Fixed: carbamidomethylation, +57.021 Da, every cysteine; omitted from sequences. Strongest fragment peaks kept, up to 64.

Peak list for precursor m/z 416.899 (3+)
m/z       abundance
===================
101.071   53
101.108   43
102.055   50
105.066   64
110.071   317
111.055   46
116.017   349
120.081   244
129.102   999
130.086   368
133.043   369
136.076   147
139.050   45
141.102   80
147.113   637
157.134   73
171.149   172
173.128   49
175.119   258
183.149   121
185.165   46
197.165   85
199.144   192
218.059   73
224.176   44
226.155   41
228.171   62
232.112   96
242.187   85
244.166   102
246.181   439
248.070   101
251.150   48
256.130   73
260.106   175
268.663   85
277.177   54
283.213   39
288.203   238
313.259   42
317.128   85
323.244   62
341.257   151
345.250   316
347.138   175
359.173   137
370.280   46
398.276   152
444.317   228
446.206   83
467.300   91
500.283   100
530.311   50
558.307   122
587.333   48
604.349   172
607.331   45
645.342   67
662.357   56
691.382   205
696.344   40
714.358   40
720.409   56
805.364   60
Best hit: KIVGCSCVVVK, probability 99%
PTMs: only the fixed ones; Molecular formula: C53H97N15O15S2; Explained intensity: 57%; Cleavages seen: 9 of 10; Neutral mass: 1247.675 Da; Order not shown by the fragments: K1-I2
Identified fragments: 147.113 [y1], 246.181 [y2], 345.250 [y3], 173.128 [y3^2], 444.317 [y4], 604.349 [y5], 691.382 [y6], 242.187 [b2], 341.257 [b3], 398.276 [b4], 558.307 [b5], 645.342 [b6], 805.364 [b7], 129.102 [y1-H2O], 130.086 [y1-NH3], 228.171 [y2-H2O], 446.206 [y8-NH3^2], 224.176 [b2-H2O], 323.244 [b3-H2O], 101.108 [a1], 313.259 [a3], 370.280 [a4], 530.311 [a5], 317.128 [internal-VGC], 347.138 [internal-SCV], 359.173 [internal-CVV], 133.043 [immonium C(cam)]

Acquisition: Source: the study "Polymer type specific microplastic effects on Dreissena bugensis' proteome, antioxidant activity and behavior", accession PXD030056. The sample was obtained from Dreissena rostriformis bugensis. Conditions of this sample: material: digestive gland. Peptides were generated by digestion with trypsin. Mass spectrometer used: Q Exactive HF-X.